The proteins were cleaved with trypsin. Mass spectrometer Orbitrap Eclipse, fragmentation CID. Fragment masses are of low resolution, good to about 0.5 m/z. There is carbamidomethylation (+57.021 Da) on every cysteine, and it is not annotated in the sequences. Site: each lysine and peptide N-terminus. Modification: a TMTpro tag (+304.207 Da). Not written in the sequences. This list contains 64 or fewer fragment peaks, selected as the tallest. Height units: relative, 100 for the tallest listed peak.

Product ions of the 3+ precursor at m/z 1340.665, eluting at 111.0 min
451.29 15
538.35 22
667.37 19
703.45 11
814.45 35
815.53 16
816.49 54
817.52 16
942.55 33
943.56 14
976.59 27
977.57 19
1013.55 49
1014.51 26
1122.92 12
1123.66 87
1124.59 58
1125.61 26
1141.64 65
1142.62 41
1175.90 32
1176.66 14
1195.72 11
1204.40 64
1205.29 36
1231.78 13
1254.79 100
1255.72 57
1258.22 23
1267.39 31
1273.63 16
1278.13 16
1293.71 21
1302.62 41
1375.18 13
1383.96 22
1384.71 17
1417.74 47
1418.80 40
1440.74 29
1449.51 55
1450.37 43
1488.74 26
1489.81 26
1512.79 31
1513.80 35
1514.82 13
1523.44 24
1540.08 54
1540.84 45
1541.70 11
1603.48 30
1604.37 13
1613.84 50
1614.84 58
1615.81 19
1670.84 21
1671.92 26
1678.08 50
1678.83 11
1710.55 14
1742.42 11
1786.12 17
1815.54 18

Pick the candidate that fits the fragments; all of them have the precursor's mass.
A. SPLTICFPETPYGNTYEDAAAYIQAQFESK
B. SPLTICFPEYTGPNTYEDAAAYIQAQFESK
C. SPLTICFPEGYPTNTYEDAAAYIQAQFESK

Answer: B
Matched b and y fragment ions: 18 for A, 20 for B and 16 for C.

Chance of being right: 99%
Fragment assignments: {"y1 +K": 451.29, "y2 +S": 538.35, "y3 +E": 667.37, "y4 +F": 814.45, "y5 +Q": 942.55, "y6 +A": 1013.55, "y7 +Q": 1141.64, "y9 +YI": 1417.74, "y10 +A": 1488.74, "y18^2+": 1175.90, "y19^2+ +G": 1204.40, "y23^2+": 1449.51, "b4": 703.45, "b5 +I": 816.49, "b6 +C": 976.59, "b7 +F": 1123.66, "b10 +PEY": 1512.79, "b11 +T": 1613.84, "b12 +G": 1670.84, "b18^2+": 1195.72, "b22^2+": 1383.96, "b25^2+ +IQA": 1540.08, "y8 or y20^2+": 1254.79, "y4 isotope": 815.53, "b5 isotope": 817.52, "y5 isotope": 943.56, "b6 isotope": 977.57, "y6 isotope": 1014.51, "b7 isotope": 1124.59, "y7 isotope": 1142.62, "y9 isotope": 1418.80, "y10 isotope": 1489.81, "b11 isotope": 1614.84, "b12 isotope": 1671.92}